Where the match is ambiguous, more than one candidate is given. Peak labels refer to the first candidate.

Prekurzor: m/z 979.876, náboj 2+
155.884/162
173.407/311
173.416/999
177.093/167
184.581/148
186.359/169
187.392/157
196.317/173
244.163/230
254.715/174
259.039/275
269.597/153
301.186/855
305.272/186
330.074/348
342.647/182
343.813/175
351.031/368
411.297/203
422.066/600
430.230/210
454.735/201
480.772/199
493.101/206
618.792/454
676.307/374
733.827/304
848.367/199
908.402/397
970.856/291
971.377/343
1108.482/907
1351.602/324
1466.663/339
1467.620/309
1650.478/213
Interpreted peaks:
- y2 +PK, 244.163
- y3 +G, 301.186
- y4 +E, 430.230
- y8, 908.402
- y10 +EA, 1108.482
- y11 2+ +K, 618.792
- y12 +D, 1351.602
- y12 2+, 676.307
- y13 +D, 1466.663
- y13 2+, 733.827
- b2 +(+27.99)-C(+58.01)C(+58.01), 351.031
- b3 +A, 422.066
- b4 +A, 493.101
- parent-H2O 2+, 970.856
- parent-NH3 2+, 971.377
Leading candidate: (+27.99)-C(+58.01)C(+58.01)AADDKEAC(+58.01)FAVEGPK
Reliability: 90%
Competing matches: -
PTMs: formylation on the N-terminus, carboxymethylation on C1, carboxymethylation on C2 and carboxymethylation on C10
Chemical formula: C79H119N19O33S3
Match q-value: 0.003
Source protein: Albumin (ALB, P02769)
Order taken from the database: C1-C2, E8-A9, C10-V13, P16-K17

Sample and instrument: The analysed material came from Homo sapiens. Experimental condition: strain: adipose-derived mesenchymal stromal cells; material: conditioned medium; treatment: none (resting); extract: proteins retained on 3 kDa filter. For digestion, trypsin was used. Recorded on Orbitrap Fusion.